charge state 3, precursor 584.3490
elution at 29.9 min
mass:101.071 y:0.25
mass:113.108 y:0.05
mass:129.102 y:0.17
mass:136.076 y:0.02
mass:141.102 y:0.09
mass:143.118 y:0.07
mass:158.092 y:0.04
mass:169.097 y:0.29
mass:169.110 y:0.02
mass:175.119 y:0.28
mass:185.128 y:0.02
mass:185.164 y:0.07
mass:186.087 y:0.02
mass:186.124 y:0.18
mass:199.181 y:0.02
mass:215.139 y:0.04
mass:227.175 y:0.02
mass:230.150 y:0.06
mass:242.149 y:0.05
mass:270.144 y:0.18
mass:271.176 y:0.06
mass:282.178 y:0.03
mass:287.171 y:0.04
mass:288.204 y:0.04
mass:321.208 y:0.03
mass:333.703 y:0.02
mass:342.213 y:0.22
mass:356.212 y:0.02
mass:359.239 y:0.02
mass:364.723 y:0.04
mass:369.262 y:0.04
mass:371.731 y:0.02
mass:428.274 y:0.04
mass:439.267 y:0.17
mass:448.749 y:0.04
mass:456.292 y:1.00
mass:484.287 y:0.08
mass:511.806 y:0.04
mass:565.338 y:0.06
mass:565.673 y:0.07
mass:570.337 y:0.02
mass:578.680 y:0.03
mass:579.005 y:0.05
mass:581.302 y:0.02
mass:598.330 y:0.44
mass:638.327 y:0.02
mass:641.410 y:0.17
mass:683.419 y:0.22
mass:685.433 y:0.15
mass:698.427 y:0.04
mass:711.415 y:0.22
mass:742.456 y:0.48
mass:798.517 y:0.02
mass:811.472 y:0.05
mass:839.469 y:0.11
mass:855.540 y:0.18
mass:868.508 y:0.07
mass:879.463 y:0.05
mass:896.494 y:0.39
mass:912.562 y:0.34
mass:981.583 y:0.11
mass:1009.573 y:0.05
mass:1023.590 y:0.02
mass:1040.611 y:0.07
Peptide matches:
  VLRDNIQGITK[+57.0215]PAIR (confidence 90%)
PTMs: carbamidomethylation on K11 | Chemical formula: C76H135N25O22 | Share of listed intensity explained: 81% | Backbone bonds with an ion: 12 of 14 | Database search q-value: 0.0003 | Protein's organism: Homo sapiens
Interpreted peaks: {"imm. Q": 101.071, "int(PA-CO)": 141.102, "y1-NH3": 158.092, "int(PA)": 169.097, "y1": 175.119, "int(AI)": 185.128, "a2": 185.164, "int(QG)": 186.087, "int(IT)": 215.139, "int(IQ)": 242.149, "y2-NH3": 271.176, "int(TK[+57.0215])": 287.171, "y2": 288.204, "y5^2": 321.208, "y3-NH3": 342.213, "b6^2": 356.212, "y3": 359.239, "b3": 369.262, "y6^2": 371.731, "y7^2": 428.274, "y4-NH3": 439.267, "b8^2": 448.749, "y4": 456.292, "b4": 484.287, "y9-H2O^2": 511.806, "a5": 570.337, "b5-NH3": 581.302, "b5": 598.330, "y5": 641.410, "a6": 683.419, "b6": 711.415, "y6": 742.456, "a7": 811.472, "b7": 839.469, "y7": 855.540, "b8-NH3": 879.463, "b8": 896.494, "y8": 912.562, "a9": 981.583, "b9": 1009.573, "y9-NH3": 1023.590, "y9": 1040.611}

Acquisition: Organism(s): Homo sapiens. Recorded for this sample: strain: HEK293T; material: nuclear extract pull-down; extract: mononucleosome pull-down, in-gel digest; bait: H2AK119ub1 mononucleosome and unmodified H2A mononucleosome mixed. The protein sample was treated with trypsin for digestion. Fragment spectra were generated by HCD and measured on Q Exactive.